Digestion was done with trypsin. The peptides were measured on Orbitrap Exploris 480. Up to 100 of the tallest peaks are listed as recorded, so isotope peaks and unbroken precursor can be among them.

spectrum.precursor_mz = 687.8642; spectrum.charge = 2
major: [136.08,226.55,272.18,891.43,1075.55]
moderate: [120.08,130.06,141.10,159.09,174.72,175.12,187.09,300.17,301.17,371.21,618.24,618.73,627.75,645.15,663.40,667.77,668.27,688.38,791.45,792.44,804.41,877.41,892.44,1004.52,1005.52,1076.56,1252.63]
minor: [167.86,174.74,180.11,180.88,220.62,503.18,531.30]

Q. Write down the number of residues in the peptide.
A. 11 residues long.

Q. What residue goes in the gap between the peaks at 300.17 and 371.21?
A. The residue mass of alanine (A) is 71.04, which matches the gap of 71.04.

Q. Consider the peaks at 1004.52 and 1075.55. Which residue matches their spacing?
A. The distance between the peaks is 71.03, which fits the residue mass of alanine (A), 71.04.

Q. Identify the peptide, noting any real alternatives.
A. LWALSC[Carbamidomethyl]LIQDR
Confidence: high, 99%

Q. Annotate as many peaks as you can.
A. 159.09 (immonium W), 175.12 (y1), 272.18 (a2), 300.17 (b2), 301.17 (b2 iso1), 371.21 (b3), 531.30 (y4), 804.41 (y6), 891.43 (y7), 892.44 (y7 iso1), 1004.52 (y8), 1075.55 (y9), 1076.56 (y9 iso1)

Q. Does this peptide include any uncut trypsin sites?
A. None.